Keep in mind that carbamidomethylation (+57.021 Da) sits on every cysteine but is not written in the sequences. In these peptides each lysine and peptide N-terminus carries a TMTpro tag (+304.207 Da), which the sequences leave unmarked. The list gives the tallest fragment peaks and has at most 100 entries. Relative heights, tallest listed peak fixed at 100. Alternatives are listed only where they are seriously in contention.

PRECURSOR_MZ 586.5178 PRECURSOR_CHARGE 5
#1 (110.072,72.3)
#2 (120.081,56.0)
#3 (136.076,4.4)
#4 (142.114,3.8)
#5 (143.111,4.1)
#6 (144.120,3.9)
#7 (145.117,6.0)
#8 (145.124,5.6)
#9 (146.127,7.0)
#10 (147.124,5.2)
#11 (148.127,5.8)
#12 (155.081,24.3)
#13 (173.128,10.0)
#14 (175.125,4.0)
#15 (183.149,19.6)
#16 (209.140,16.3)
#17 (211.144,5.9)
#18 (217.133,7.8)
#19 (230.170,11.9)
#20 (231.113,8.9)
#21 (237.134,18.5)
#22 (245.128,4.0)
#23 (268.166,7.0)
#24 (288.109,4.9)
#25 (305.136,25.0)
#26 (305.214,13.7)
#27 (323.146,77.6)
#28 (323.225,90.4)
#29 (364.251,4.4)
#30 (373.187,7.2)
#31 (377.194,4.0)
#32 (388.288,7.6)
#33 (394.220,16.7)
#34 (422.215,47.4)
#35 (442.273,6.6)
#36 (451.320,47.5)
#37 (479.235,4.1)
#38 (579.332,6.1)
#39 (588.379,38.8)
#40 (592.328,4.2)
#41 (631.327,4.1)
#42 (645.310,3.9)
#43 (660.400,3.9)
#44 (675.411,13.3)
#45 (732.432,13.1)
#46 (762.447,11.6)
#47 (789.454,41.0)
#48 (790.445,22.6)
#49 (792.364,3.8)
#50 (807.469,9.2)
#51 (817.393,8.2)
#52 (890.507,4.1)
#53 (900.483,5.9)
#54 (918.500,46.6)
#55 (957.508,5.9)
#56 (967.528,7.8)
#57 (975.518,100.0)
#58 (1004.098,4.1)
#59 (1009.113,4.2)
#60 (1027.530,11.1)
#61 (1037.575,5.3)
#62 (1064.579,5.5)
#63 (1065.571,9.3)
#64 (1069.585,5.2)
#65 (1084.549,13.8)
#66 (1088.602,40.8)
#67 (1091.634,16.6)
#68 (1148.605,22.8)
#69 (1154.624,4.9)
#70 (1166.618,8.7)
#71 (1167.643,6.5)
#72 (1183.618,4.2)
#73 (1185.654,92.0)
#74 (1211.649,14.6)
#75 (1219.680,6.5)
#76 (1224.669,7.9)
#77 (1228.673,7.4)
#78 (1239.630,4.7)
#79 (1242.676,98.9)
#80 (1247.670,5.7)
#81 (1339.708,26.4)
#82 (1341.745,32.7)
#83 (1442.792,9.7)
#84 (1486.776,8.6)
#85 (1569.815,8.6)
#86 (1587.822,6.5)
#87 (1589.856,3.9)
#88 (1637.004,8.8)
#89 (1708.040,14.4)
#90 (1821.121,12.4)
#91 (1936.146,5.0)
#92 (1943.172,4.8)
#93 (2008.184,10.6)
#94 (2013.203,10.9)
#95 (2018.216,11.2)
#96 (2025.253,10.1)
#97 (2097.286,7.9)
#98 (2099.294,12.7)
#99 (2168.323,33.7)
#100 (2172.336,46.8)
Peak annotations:
ion	m/z
Imm-H	110.072
Imm-F	120.081
internal PG	155.081
internal PL-CO	183.149
internal HV-CO	209.140
internal PL	211.144
internal PF-CO	217.133
internal HV	237.134
internal PF	245.128
internal GPL	268.166
whole tag	305.214
internal PFQ	373.187
y1	451.320
y2	588.379
y3	675.411
y4	732.432
y5	789.454
y5 M+1	790.445
y6-H2O	900.483
y6	918.500
y7-H2O	957.508
b7	967.528
y7	975.518
b8	1064.579
y8	1088.602
y9-H2O	1167.643
y9	1185.654
b9	1211.649
y10-H2O	1224.669
b22²⁺	1239.630
y10	1242.676
b10	1339.708
y11	1341.745
y12	1442.792
b11	1486.776
b12-H2O	1569.815
b12	1587.822
y13	1589.856
Proposed peptide: GQHVPGSPFQFTVGPLGEGGSHK (prob. 99%)
Modified residues: only the fixed ones
Formula: C120[13C]14H204N32[15N]4O37
Explained intensity: 56%
Bond coverage: 16 of 22
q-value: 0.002
Organism: Python bivittatus

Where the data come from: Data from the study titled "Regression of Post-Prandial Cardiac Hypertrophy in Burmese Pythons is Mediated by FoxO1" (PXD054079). Derived from Python bivittatus. Sample conditions: material: heart ventricle tissue; mixed: pooled feeding timepoints (TMT multiplex). Protein digestion was performed with trypsin. Instrument = Q Exactive HF-X. The peak lists were processed by MaxQuant, which moves fragments of known charge to their 1+ m/z.